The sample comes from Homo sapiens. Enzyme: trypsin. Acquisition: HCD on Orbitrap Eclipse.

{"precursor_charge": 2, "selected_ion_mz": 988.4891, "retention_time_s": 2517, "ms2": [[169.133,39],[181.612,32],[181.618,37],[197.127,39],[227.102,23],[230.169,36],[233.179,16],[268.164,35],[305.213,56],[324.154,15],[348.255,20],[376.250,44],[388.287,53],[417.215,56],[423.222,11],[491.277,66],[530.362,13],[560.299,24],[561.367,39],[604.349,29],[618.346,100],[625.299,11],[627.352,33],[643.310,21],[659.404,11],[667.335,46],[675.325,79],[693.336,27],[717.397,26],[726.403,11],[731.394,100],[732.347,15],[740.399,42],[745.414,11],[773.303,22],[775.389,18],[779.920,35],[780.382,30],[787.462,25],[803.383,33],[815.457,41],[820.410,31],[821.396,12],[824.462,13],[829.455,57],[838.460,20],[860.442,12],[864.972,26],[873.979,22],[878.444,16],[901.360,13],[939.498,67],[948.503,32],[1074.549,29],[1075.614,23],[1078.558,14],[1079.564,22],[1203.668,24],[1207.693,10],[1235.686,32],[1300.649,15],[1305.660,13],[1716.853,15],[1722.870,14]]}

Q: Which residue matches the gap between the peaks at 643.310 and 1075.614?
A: Taking the difference yields 432.304, in agreement with lysine (K) with a TMTpro tag, residue mass 432.302.

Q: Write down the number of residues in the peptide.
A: 13 residues long.

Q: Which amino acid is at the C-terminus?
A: Methionine (M)

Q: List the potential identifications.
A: (tmtpro)-ADS(ph)DGAK(tmtpro)PEPVAM (99%)

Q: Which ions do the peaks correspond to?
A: 417.215: y4 | 643.310: y6 | 1075.614: y7 | 1203.668: y9 | 376.250: b1 | 491.277: b2 | 773.303: b4 | 901.360: b6 | 667.335: b7^2 | 780.382: b9^2 | 878.444: b11^2 | 625.299: y6-H2O | 560.299: b3-H3PO4 | 675.325: b4-H3PO4 | 732.347: b5-H3PO4 | 803.383: b6-H3PO4 | 1235.686: b7-H3PO4 | 618.346: b7-H3PO4^2 | 731.394: b9-H3PO4^2 | 779.920: b10-H3PO4^2 | 829.455: b11-H3PO4^2 | 864.972: b12-H3PO4^2 | 348.255: a1 | 939.498: p-H3PO4^2 | 169.133: internal-PV-CO | 197.127: internal-PV | 227.102: internal-PE | 268.164: internal-PVA | 324.154: internal-PEP | 423.222: internal-PEPV | 530.362: internal-K(tmtpro)P | 561.367: internal-GAK(tmtpro) | 659.404: internal-K(tmtpro)PE | 305.213: cleaved tag

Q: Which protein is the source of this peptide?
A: Hepatoma-derived growth factor-related protein 2 (HDGFL2, Q7Z4V5), residues 238 to 250.

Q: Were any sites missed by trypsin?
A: No missed sites.